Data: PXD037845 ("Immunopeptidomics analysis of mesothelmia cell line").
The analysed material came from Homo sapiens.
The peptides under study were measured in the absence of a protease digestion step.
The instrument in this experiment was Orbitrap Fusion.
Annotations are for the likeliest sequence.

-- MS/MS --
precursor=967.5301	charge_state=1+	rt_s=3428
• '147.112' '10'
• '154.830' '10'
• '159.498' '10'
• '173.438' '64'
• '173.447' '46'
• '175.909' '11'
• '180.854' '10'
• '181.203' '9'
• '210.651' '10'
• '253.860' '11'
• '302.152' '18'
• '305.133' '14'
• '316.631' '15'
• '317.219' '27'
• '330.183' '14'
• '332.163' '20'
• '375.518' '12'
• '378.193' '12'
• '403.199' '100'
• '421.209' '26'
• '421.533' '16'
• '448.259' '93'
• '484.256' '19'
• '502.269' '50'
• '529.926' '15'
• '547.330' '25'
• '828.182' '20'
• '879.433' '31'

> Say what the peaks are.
{"147.112": "y1", "317.219": "y3", "448.259": "y4", "547.330": "y5", "421.209": "b4", "403.199": "b4-H2O", "502.269": "b5-H2O", "302.152": "int. MGL", "332.163": "int. TVM"}

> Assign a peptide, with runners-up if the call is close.
ATFTVMGLK [99%]